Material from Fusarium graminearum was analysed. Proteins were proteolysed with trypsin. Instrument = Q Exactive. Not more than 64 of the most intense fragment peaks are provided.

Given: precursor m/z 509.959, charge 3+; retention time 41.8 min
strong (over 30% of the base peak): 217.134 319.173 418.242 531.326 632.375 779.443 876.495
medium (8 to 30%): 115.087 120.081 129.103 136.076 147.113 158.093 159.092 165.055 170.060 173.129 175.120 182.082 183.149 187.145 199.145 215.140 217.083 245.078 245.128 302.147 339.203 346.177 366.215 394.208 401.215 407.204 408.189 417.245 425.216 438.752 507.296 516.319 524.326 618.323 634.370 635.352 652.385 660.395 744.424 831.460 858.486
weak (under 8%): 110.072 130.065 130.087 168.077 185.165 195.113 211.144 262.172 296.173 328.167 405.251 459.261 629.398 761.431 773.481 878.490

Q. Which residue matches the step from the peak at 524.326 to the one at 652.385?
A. A gap of 128.059 fits glutamine (Q), residue mass 128.059.

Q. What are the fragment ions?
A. y1 175.12, y3 319.17, y4 418.24, y5 531.33, y6 632.38, y7 779.44, y8 876.50, y8^2 438.75, b5 524.33, b6 652.39, y2-NH3 245.13, y3-NH3 302.15, y4-NH3 401.22, y7-H2O 761.43, y8-H2O 858.49, b2-H2O 168.08, b3-H2O 296.17, b4-NH3 394.21, b5-NH3 507.30, b6-H2O 634.37, b6-NH3 635.35, b7-H2O^2 366.22, b8-H2O 878.49, a2 158.09, internal-PL-CO 183.15, internal-TL-CO 187.15, internal-PL 211.14, internal-TL 215.14, internal-PFT-H2O 328.17, internal-PLQ 339.20, internal-PFT 346.18, internal-PFTL 459.26, imm F 120.08

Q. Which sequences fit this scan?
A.
1. QGKPLQPFTLVGSR - 99%

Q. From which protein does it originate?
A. Chromosome 4, complete genome (FG09800.1, I1RZG0, Gibberella zeae), residues 257 to 270.

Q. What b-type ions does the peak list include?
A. b5 and b6.

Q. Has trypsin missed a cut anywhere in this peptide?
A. None.